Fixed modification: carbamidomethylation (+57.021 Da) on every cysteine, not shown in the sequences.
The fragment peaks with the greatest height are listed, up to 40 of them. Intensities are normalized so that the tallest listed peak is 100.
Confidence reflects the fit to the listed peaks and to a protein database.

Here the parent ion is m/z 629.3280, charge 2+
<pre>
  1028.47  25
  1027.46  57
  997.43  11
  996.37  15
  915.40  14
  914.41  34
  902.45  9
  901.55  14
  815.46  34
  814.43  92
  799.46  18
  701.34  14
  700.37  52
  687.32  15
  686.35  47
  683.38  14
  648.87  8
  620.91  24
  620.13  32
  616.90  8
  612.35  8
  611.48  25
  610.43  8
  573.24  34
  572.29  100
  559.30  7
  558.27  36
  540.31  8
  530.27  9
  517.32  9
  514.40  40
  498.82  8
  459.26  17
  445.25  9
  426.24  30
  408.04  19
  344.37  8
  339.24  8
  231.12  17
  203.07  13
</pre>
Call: MVLDVQPDNVK - 0.99
Modifications: none | Theoretical neutral mass: 1256.6435 Da | Precursor error: -1.6 ppm | Residues the ladder does not order: M1-V2, P7-K11
Interpreted peaks: a2 (203.07); b2 (231.12); b3 (344.37); b4 (459.26); y9^2 (514.40); a5 (530.27); b5-H2O (540.31); b5 (558.27); b5 M+1 (559.30); y5 (572.29); y5 M+1 (573.24); p-H2O^2 (620.13); y6-NH3 (683.38); b6 (686.35); b6 M+1 (687.32); y6 (700.37); y6 M+1 (701.34); y7 (799.46); y8 (914.41); y8 M+1 (915.40); y9 (1027.46); y9 M+1 (1028.47)

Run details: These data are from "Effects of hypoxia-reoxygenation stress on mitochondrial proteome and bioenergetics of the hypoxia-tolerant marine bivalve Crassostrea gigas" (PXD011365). Source organism: Magallana gigas. Sample conditions: material: gill mitochondria; extract: phosphoprotein-enriched mitochondrial proteins. The proteins underwent trypsin digestion. Fragment m/z values are accurate only to about 0.5.